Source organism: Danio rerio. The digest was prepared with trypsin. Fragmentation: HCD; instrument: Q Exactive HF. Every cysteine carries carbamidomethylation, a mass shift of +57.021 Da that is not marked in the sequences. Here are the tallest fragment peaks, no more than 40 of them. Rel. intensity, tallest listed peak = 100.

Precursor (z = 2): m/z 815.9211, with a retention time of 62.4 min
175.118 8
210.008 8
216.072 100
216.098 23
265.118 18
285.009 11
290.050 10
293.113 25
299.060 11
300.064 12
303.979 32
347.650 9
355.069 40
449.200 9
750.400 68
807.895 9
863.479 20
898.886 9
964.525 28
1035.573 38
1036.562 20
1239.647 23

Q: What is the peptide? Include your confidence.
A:
1) EYVGFATLPNQVHR | 99%

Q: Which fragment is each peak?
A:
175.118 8 y1
210.008 8 ?
216.072 100 ?
216.098 23 ?
265.118 18 a2
285.009 11 ?
290.050 10 ?
293.113 25 b2
299.060 11 ?
300.064 12 ?
303.979 32 ?
347.650 9 ?
355.069 40 ?
449.200 9 b4
750.400 68 y6
807.895 9 ?
863.479 20 y7
898.886 9 ?
964.525 28 y8
1035.573 38 y9
1036.562 20 ?
1239.647 23 y11

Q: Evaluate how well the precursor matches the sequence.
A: Theory gives m/z 815.9204; the error is then +0.8 ppm.

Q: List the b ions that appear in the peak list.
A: b2 and b4.